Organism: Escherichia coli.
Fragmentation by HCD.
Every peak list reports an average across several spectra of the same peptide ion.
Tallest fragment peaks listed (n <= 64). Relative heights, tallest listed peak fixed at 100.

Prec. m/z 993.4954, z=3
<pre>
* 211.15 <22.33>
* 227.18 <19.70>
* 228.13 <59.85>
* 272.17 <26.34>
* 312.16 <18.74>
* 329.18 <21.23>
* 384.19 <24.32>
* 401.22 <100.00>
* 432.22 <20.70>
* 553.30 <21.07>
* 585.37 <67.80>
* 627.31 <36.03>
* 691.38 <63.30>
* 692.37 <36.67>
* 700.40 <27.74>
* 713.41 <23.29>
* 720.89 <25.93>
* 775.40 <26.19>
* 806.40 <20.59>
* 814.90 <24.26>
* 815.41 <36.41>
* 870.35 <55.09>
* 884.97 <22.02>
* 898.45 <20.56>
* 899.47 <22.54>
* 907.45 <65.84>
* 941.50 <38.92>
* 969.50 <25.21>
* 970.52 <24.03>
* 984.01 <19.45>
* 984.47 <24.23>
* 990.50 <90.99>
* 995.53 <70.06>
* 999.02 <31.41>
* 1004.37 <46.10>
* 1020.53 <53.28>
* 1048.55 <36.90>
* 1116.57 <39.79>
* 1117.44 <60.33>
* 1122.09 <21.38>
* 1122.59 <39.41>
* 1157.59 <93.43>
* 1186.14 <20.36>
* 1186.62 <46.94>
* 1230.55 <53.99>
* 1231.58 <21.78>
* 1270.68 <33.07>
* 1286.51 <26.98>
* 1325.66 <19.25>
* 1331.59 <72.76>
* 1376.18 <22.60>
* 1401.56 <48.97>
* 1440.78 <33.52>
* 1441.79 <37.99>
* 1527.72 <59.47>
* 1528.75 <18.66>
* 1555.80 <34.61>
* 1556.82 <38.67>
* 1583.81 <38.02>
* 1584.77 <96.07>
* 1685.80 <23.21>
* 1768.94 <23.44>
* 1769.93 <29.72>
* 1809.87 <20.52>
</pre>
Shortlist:
- NLTDYGAF[+0.9840]VDLGGVDGLLHITDMAWKR: 0.99
Chemical formula: C134H204N34O41S; Bond coverage: 16 of 26
Ion assignments:
| m/z | ion |
|---|---|
| 691.38 | y5 |
| 806.40 | y6 |
| 907.45 | y7 |
| 1020.53 | y8 |
| 1157.59 | y9 |
| 1270.68 | y10 |
| 1440.78 | y12 |
| 720.89 | y12 2+ |
| 1555.80 | y13 |
| 1768.94 | y16 |
| 884.97 | y16 2+ |
| 941.50 | y17 2+ |
| 999.02 | y18 2+ |
| 1048.55 | y19 2+ |
| 1122.59 | y20 2+ |
| 1186.62 | y22 2+ |
| 1325.66 | y24 2+ |
| 1376.18 | y25 2+ |
| 228.13 | b2 |
| 329.18 | b3 |
| 990.50 | y18-NH3 2+ |
| 312.16 | b3-NH3 |
| 1441.79 | y12 iso1 |
| 1556.82 | y13 iso1 |
| 1769.93 | y16 iso1 |